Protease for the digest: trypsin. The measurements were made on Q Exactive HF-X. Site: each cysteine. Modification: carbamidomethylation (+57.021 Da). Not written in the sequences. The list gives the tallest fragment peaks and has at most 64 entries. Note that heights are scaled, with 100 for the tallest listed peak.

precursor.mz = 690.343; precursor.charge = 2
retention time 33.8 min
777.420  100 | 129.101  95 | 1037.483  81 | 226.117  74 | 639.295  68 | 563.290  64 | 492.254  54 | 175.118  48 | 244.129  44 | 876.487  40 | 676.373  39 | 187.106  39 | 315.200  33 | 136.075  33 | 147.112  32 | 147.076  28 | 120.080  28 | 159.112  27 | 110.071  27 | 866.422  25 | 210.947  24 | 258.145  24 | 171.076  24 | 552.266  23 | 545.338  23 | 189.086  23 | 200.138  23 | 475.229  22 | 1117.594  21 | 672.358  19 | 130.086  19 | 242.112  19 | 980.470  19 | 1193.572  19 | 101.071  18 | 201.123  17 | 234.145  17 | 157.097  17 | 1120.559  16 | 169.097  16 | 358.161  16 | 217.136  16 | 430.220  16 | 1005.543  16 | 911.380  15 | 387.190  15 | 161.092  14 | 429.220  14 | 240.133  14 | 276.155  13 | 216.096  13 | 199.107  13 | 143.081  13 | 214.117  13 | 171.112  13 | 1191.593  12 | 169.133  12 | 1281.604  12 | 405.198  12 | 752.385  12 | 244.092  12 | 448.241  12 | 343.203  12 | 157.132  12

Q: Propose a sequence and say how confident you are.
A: STADEVTIAPGYR - 99%

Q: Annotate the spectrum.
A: 777.420 -> y7; 226.117 -> int. APG; 563.290 -> y5; 492.254 -> y4; 175.118 -> y1; 876.487 -> y8; 676.373 -> y6; 136.075 -> Imm-Y; 171.076 -> b2-18; 552.266 -> y10-17^2; 189.086 -> b2; 475.229 -> y4-17; 242.112 -> b3-18; 1120.559 -> y10; 161.092 -> a2; 1191.593 -> y11

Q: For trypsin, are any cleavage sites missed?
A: No missed sites.

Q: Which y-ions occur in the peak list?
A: y1, y4, y5, y6, y7, y8, y10 and y11.

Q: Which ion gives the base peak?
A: m/z 777.420 is identified as y7, representing the last 7 residues (TIAPGYR), charge 1+.

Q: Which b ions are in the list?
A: b2.